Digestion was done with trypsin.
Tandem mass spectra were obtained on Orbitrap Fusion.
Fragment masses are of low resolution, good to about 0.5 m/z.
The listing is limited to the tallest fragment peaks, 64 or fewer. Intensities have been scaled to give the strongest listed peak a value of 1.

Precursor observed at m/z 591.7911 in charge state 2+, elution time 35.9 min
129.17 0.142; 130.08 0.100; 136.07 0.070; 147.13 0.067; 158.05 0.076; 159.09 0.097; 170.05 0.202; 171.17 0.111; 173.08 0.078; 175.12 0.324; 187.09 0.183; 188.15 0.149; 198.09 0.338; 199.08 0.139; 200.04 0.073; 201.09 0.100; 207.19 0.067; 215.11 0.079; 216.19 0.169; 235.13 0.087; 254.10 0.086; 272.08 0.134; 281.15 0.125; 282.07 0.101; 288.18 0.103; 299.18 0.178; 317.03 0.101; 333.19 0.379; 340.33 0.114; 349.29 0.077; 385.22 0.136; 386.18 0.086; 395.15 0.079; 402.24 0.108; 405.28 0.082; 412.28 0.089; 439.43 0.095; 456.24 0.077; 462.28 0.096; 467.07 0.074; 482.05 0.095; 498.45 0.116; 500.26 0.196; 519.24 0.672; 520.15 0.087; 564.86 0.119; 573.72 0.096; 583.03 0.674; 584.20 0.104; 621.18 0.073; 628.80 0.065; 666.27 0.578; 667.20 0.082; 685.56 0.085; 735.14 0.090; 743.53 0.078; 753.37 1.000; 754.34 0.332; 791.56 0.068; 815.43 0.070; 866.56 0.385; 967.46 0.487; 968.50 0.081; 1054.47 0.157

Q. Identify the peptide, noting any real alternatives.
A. QSTLSFGEGTR
Probability: 0.99

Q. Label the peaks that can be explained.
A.
753.37,y7
583.03,p-H2O²⁺
519.24,y5
666.27,y6
967.46,y9
866.56,y8
333.19,y3
198.09,b2-H2O
754.34,y7+i
175.12,y1
500.26,b5-NH3
299.18,b3-H2O
216.19,b2
1054.47,y10
402.24,a4
317.03,b3
462.28,y4
412.28,b4-H2O
520.15,y5+i
667.20,y6+i
968.50,y9+i
158.05,y1-NH3